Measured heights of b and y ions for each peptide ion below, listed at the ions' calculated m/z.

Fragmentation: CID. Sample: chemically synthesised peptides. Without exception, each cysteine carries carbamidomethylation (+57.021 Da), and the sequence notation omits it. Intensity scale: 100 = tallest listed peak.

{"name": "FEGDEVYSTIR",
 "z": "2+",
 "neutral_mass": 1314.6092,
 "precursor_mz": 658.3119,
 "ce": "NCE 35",
 "ms2": [[277.118, 30, "b2"], [288.203, 2, "y2"], [320.177, 1, "y5++"], [334.140, 5, "b3"], [389.251, 8, "y3"], [434.232, 1, "y7++"], [449.167, 16, "b4"], [476.283, 38, "y4"], [520.256, 1, "y9++"], [578.209, 10, "b5"], [584.778, 4, "y10++"], [639.346, 85, "y5"], [677.278, 15, "b6"], [738.414, 35, "y6"], [840.341, 15, "b7"], [867.457, 25, "y7"], [927.373, 2, "b8"], [982.484, 7, "y8"], [1028.421, 1, "b9"], [1039.505, 100, "y9"], [1141.505, 2, "b10"], [1168.548, 3, "y10"]]}

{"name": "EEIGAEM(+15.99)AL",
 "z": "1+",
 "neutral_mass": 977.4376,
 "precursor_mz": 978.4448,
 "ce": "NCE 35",
 "ms2": [[350.174, 11, "y3"], [372.177, 1, "b3"], [429.198, 1, "b4"], [479.217, 12, "y4"], [500.235, 8, "b5"], [550.254, 6, "y5"], [607.276, 38, "y6"], [629.278, 27, "b6"], [720.360, 100, "y7"], [776.313, 41, "b7"], [847.350, 98, "b8"], [849.402, 2, "y8"]]}

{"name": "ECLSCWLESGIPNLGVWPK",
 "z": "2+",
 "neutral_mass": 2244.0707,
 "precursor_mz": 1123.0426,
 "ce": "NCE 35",
 "ms2": [[403.165, 1, "b3"], [430.245, 4, "y3"], [490.197, 1, "b4"], [529.313, 1, "y4"], [540.814, 1, "y10++"], [584.330, 1, "y11++"], [586.335, 4, "y5"], [650.227, 1, "b5"], [699.419, 2, "y6"], [705.393, 1, "y13++"], [798.433, 1, "y14++"], [813.462, 1, "y7"], [836.307, 1, "b6"], [878.448, 1, "y15++"], [910.515, 100, "y8"], [949.391, 4, "b7"], [978.506, 1, "y17++"], [1023.599, 5, "y9"], [1058.521, 1, "y18++"], [1078.433, 6, "b8"], [1080.620, 13, "y10"], [1165.465, 2, "b9"], [1167.652, 16, "y11"], [1222.487, 4, "b10"], [1296.695, 13, "y12"], [1335.571, 40, "b11"], [1409.779, 7, "y13"], [1432.624, 1, "b12"], [1546.667, 1, "b13"], [1595.858, 3, "y14"], [1659.750, 4, "b14"], [1716.772, 1, "b15"], [1755.889, 2, "y15"], [1815.840, 5, "b16"], [1842.921, 2, "y16"], [1956.005, 1, "y17"]]}